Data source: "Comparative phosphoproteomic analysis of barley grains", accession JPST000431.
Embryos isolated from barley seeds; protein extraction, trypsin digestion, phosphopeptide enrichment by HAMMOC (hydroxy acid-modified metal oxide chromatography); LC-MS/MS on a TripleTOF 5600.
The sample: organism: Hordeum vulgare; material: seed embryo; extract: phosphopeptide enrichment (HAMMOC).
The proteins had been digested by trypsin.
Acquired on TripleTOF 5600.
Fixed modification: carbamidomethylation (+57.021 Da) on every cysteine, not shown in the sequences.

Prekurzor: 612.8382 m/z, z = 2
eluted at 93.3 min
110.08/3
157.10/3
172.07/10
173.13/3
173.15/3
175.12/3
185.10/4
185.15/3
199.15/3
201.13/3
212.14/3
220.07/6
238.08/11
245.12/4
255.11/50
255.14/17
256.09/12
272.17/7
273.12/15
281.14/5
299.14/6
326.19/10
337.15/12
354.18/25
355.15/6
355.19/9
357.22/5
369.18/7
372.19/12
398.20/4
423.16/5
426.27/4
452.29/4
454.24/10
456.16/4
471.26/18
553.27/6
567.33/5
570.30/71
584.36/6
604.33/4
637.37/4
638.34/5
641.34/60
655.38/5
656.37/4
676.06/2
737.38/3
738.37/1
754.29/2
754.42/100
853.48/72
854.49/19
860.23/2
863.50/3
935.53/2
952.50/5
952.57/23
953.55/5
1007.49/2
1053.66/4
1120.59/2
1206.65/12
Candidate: NGTVVLAPSNPR
How sure: almost certain
Modified residues: none | Chemical formula: C52H89N17O17 | Theoretical neutral mass: 1223.6622 Da | Bonds covered: 7 of 11 | Precursor neutral mass: 1223.662 Da
Labelled peaks:
110.08/3 unassigned
157.10/3 unassigned
172.07/10 b2
173.13/3 int(TV-CO)
173.15/3 unassigned
175.12/3 unassigned
185.10/4 unassigned
185.15/3 unassigned
199.15/3 unassigned
201.13/3 int(TV)
212.14/3 unassigned
220.07/6 unassigned
238.08/11 unassigned
245.12/4 a3
255.11/50 b3-H2O
255.14/17 y2-NH3
256.09/12 b3-NH3
272.17/7 y2
273.12/15 b3
281.14/5 unassigned
299.14/6 unassigned
326.19/10 unassigned
337.15/12 unassigned
354.18/25 b4-H2O
355.15/6 unassigned
355.19/9 unassigned
357.22/5 unassigned
369.18/7 y3-NH3
372.19/12 b4
398.20/4 unassigned
423.16/5 unassigned
426.27/4 unassigned
452.29/4 unassigned
454.24/10 b5-NH3
456.16/4 unassigned
471.26/18 b5
553.27/6 y5-NH3
567.33/5 b6-NH3
570.30/71 y5
584.36/6 unassigned
604.33/4 precursor-NH3++
637.37/4 b7-H2O
638.34/5 unassigned
641.34/60 y6
655.38/5 b7
656.37/4 unassigned
676.06/2 unassigned
737.38/3 y7-NH3
738.37/1 unassigned
754.29/2 unassigned
754.42/100 y7
853.48/72 y8
854.49/19 unassigned
860.23/2 unassigned
863.50/3 unassigned
935.53/2 y9-NH3
952.50/5 unassigned
952.57/23 y9
953.55/5 unassigned
1007.49/2 unassigned
1053.66/4 unassigned
1120.59/2 unassigned
1206.65/12 unassigned